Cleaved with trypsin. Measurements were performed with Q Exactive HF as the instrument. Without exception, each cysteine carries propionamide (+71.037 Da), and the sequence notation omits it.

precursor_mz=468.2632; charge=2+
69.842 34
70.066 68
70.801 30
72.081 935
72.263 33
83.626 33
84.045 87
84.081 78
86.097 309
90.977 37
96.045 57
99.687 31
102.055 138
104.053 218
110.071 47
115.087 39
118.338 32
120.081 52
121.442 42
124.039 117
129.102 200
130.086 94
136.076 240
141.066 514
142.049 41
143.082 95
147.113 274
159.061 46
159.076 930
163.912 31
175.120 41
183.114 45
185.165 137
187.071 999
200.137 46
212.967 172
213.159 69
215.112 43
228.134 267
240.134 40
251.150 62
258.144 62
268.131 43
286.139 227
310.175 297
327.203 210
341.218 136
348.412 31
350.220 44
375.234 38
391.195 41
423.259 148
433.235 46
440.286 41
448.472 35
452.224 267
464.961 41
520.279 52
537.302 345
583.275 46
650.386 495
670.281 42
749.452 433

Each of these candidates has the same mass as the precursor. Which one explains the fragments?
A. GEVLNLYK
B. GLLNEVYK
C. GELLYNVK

GEVLNLYK, listed as A.

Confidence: secure, 99%
Peak annotations: 187.071 (b2), 72.081 (V immonium), 159.076 (a2), 650.386 (y5), 749.452 (y6), 537.302 (y4), 86.097 (L/I immonium), 310.175 (y2), 147.113 (y1), 228.134 (int. LN), 136.076 (Y immonium), 286.139 (b3), 327.203 (int. VLN), 129.102 (y1-H2O), 423.259 (y3), 102.055 (E immonium), 185.165 (int. VL-CO), 341.218 (int. LNL), 130.086 (y1-NH3), 84.045 (E-H2O immonium), 84.081 (K-NH3 immonium), 213.159 (int. VL), 258.144 (a3), 520.279 (y4-NH3), 200.137 (int. LN-CO), 268.131 (b3-H2O), 440.286 (int. VLNL), 391.195 (int. NLY), 375.234 (y6(2+))